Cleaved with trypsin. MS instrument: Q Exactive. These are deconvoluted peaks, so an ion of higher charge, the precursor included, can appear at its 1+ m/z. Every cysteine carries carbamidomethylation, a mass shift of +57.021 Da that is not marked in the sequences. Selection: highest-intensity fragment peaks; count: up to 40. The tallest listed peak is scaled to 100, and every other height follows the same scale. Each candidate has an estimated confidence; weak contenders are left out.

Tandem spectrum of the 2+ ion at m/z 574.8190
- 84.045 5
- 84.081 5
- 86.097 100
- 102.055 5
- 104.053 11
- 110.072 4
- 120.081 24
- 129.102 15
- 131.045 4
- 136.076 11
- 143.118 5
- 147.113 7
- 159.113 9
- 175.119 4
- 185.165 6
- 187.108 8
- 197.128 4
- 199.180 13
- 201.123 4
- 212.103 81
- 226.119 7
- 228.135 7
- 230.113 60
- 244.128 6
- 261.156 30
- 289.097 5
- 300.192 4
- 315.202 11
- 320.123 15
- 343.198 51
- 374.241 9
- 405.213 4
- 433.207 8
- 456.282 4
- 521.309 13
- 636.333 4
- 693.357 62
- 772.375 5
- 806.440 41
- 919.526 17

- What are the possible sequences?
  [+43.0058]-SVLIGDFLNK
Confidence in the match: probable

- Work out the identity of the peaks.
  147.113	y1
261.156	y2
374.241	y3
521.309	y4
636.333	y5
693.357	y6
806.440	y7
919.526	y8
131.045	b1
230.113	b2
343.198	b3
456.282	b4
129.102	y1-H2O
244.128	y2-NH3
212.103	b2-H2O
315.202	a3
228.135	internal LN
320.123	internal GDF
433.207	internal IGDF
84.081	K-NH3 immonium
86.097	L/I immonium
120.081	F immonium

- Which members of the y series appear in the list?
  y1, y2, y3, y4, y5, y6, y7 and y8.

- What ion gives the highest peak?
  m/z 86.097 is due to L/I immonium, that is, the immonium ion of leucine or isoleucine.

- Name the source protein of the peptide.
  mRNA (guanine-N(7))-methyltransferase (NEMVEDRAFT_v1g12461, A7S6Z4), residues 35 to 44.